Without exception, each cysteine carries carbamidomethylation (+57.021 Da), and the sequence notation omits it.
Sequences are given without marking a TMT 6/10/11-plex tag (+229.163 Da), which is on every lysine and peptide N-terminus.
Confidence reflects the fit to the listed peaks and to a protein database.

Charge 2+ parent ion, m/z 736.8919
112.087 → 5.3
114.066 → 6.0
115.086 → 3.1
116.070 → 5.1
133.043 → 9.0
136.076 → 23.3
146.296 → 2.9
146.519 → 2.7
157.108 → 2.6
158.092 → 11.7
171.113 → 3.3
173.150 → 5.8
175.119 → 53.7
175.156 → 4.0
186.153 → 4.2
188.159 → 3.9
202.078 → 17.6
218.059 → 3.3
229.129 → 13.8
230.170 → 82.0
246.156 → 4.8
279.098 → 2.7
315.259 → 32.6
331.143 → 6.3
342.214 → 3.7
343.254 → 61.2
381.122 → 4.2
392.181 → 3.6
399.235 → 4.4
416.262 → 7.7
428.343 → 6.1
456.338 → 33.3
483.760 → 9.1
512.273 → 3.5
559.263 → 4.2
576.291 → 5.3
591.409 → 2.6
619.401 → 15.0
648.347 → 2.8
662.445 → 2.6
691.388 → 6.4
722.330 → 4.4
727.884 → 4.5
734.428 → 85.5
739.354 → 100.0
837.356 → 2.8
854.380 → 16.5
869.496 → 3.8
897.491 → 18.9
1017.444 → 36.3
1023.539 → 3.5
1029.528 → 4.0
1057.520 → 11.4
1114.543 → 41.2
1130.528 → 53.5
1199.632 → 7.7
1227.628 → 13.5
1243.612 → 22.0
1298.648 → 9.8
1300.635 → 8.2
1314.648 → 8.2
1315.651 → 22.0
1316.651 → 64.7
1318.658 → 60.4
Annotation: 175.119 y1 | 246.156 y2 | 416.262 y4 | 576.291 y5 | 739.354 y6 | 854.380 y7 | 1017.444 y8 | 1130.528 y9 | 343.254 b1 | 456.338 b2 | 619.401 b3 | 734.428 b4 | 897.491 b5 | 1057.520 b6 | 1114.543 b7 | 1227.628 b8 | 157.108 y1-H2O | 158.092 y1-NH3 | 229.129 y2-NH3 | 342.214 y3-NH3 | 399.235 y4-NH3 | 559.263 y5-NH3 | 722.330 y6-NH3 | 837.356 y7-NH3 | 315.259 a1 | 428.343 a2 | 591.409 a3 | 869.496 a5 | 1029.528 a6 | 1199.632 a8 | 727.884 prec-H2O²⁺ | 171.113 internal GL | 218.059 internal CG | 279.098 internal YD | 331.143 internal CGL | 381.122 internal YCG | 392.181 internal LYD | 112.087 imm(R-NH3) | 133.043 imm(C(cam)) | 136.076 imm(Y) | 230.170 intact tag
Proposed peptide: LLYDYCGLAR
Confidence: firm
Mods: only the fixed ones; Formula: C64[13C]4H106N15[15N]O18S; Calculated monoisotopic mass: 1471.7696 Da; Intensity explained: 74%; Precursor neutral mass: 1471.769 Da; Order not shown by the fragments: none

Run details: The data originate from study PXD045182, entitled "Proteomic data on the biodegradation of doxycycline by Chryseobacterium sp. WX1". The sample was prepared from Chryseobacterium sp. P567. Conditions of this sample: strain: WX1; material: cells; time: 24 h; medium: doxycycline degradation medium. Protein digestion was performed with trypsin. Instrument: Orbitrap Exploris 480; fragmentation: HCD.